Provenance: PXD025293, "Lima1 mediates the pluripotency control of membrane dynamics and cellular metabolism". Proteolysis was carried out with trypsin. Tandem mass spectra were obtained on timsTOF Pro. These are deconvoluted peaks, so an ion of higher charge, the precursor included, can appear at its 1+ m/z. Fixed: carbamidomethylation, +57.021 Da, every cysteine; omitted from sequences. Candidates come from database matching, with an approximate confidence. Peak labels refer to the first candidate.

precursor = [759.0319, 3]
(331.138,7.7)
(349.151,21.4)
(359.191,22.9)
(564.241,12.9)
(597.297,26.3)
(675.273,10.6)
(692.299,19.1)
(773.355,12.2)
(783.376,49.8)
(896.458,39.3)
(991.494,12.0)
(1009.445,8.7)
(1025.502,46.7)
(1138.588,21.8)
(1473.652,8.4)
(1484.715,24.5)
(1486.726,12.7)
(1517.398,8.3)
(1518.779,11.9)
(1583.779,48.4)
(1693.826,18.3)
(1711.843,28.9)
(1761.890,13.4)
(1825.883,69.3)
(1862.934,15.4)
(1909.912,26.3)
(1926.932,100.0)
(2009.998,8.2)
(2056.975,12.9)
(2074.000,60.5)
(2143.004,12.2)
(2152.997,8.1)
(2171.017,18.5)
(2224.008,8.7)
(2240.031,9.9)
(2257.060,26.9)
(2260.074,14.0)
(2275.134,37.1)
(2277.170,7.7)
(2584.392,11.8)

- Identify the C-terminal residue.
  The residue is lysine (K).

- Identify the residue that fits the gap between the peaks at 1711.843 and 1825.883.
  Measured gap 114.040 versus residue mass 114.043: a match to asparagine (N).

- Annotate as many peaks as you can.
    359.191 y3
  597.297 y5
  783.376 y6
  896.458 y7
  1025.502 y8
  1138.588 y9
  1484.715 y12
  1583.779 y13
  1711.843 y14
  1825.883 y15
  1926.932 y16
  2074.000 y17
  349.151 b3
  564.241 b5
  692.299 b6
  1009.445 b9
  1693.826 y14-H2O
  1761.890 y15-CH4SO
  1862.934 y16-CH4SO
  1909.912 y16-NH3
  2009.998 y17-CH4SO
  2056.975 y17-NH3
  2143.004 y18-H2O
  331.138 b3-H2O
  675.273 b6-NH3
  773.355 b7-H2O

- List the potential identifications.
  1. NSFTNQVM(+15.99)AQIELWTHPDK: 0.99

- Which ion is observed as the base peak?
  The peak at m/z 1926.932 belongs to y16, i.e. the last 16 residues (TNQVMAQIELWTHPDK), charge 1+.